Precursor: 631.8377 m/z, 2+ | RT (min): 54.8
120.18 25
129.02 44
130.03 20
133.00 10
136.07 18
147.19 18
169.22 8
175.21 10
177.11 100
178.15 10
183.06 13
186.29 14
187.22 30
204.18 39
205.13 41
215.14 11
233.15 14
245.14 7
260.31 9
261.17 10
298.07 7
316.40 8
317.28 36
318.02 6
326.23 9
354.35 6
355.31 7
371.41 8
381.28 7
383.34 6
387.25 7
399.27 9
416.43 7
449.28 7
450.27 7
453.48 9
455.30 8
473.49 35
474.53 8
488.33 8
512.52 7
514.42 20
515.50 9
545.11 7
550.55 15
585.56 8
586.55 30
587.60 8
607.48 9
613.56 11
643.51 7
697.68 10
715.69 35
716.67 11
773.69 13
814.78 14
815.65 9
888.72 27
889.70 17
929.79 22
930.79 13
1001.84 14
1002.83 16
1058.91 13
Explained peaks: 147.19 = y1 +K, 204.18 = y2 +G, 317.28 = y3 +I, 416.43 = y4 +V, 473.49 = y5 +G, 586.55 = y6 +L, 715.69 = y7 +E, 814.78 = y8 +V, 929.79 = y9 +N[+0.9840], 1058.91 = y10 +E, 205.13 = b2 +GF, 449.28 = b4 +EN[+0.9840], 186.29 = y2-H2O, 455.30 = y5-H2O, 316.40 = b3-H2O, 177.11 = a2, 187.22 = b2-H2O or y2-NH3, 120.18 = imm(F), 474.53 = y5 isotope, 587.60 = y6 isotope, 716.67 = y7 isotope, 815.65 = y8 isotope, 930.79 = y9 isotope
Candidate: GFEN[+0.9840]VELGVIGK
ID confidence: near certain
Molecular formula: C57H91N13O19; Calculated mass: 1261.6554 Da; Explained intensity: 53%; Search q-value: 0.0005; Neutral mass: 1261.661 Da

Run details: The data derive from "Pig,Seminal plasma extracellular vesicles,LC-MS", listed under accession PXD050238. Organism: Sus scrofa domesticus. Sample conditions: strain: Yorkshire; material: seminal plasma extracellular vesicles; extract: ultracentrifugation-isolated vesicles, urea lysis, FASP trypsin digest. The digestion used trypsin. The instrument in this experiment was Orbitrap Fusion; ions were fragmented by HCD. MS2 resolution: low (0.5 m/z tolerance).